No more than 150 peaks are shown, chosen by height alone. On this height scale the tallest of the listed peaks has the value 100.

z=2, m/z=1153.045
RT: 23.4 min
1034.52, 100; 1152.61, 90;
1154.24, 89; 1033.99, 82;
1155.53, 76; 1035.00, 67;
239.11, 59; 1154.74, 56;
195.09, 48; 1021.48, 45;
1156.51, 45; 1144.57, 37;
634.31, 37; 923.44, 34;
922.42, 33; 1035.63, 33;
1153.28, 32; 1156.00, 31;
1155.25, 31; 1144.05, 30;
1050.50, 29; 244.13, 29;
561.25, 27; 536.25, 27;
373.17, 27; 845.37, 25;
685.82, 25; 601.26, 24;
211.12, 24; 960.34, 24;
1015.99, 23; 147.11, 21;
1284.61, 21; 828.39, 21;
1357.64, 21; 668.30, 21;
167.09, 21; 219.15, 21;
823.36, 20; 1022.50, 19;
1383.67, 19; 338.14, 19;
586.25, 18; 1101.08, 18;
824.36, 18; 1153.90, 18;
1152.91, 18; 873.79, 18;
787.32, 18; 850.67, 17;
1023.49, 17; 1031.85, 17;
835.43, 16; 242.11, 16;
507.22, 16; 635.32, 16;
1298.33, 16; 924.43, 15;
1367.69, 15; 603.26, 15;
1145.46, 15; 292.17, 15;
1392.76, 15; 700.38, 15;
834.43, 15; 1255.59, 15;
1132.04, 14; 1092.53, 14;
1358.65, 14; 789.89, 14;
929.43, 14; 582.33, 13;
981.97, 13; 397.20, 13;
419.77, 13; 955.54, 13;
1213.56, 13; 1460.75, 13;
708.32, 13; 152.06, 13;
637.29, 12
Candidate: THPEATADVVAYTDTVGSAASNK, 99%
Formula: C97H153N27O38; Theoretical neutral mass: 2304.0870 Da; Explained intensity: 28%; Bond coverage: 12 of 22; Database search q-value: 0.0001; Protein match: OmpA-like domain-containing protein (MEALZ_0586, G4SZZ3); Protein positions: 147-169; Taxon: Methylotuvimicrobium alcaliphilum; Measured neutral mass: 2304.075 Da; Order not shown by the fragments: T1-H2, P3-A5, T13-D14, T15-V16, G17-N22
Peak labels:
- y21(2+), 1033.99
- b2, 239.11
- b10, 1021.48
- y7, 634.31
- b9, 922.42
- p-H2O(2+), 1144.05
- y11, 1050.50
- y2-NH3, 244.13
- b5, 536.25
- internal EATA, 373.17
- a2, 211.12
- y1, 147.11
- y13, 1284.61
- b8, 823.36
- y14, 1383.67
- b8 M+1, 824.36
- y9, 834.43
- b12, 1255.59
- b11, 1092.53
- y12, 1213.56
- b7, 708.32
- b6, 637.29

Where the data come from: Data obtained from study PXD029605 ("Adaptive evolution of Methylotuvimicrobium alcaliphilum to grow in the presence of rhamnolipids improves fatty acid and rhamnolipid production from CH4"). Sample species: Methylotuvimicrobium alcaliphilum 20Z. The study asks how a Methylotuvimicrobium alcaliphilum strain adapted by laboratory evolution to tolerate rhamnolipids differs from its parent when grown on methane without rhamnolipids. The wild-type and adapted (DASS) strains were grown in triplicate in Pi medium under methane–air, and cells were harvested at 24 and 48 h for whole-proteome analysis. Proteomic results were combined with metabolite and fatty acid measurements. Experimental condition: material: cells; medium: Pi medium with methane. The protein sample was treated with trypsin for digestion. The mass spectrometer was 6550 iFunnel Q-TOF LC/MS.